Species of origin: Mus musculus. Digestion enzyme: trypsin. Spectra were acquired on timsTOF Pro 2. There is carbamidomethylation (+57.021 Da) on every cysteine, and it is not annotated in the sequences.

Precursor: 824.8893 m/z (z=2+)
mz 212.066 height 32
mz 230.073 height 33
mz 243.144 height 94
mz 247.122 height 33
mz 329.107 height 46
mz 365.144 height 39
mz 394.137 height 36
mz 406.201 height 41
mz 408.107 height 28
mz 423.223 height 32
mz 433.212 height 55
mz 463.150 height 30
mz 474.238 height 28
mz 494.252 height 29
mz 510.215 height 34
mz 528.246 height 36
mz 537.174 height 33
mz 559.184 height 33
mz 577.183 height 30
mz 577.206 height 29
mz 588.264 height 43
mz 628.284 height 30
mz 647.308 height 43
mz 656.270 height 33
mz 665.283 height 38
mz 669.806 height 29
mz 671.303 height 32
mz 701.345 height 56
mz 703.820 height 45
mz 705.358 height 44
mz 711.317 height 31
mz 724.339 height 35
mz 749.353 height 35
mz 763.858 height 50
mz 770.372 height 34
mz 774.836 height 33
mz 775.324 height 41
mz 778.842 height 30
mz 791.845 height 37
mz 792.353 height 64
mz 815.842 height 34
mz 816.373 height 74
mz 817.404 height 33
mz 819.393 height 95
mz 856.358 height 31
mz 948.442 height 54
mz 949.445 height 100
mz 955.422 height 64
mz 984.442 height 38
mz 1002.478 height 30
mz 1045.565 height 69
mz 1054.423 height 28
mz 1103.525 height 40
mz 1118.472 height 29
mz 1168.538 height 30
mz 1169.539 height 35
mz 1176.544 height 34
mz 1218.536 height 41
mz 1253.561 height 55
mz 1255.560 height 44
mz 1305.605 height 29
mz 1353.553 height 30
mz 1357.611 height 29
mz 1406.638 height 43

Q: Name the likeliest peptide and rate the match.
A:
1. NKTEDLEATSEHFK, confident

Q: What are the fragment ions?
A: 243.144 = b2, 588.264 = b5, 647.308 = y5, 669.806 = b12-NH3 2+, 701.345 = b6, 703.820 = y12 2+, 816.373 = prec-NH3 2+, 819.393 = y7, 948.442 = y8, 1002.478 = b9, 1176.544 = y10, 1218.536 = b11, 1305.605 = y11, 1406.638 = y12

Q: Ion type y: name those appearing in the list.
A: y5, y7, y8, y10, y11 and y12.

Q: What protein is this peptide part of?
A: Vesicle-associated membrane protein 8 (Vamp8, O70404), residues 46 to 59.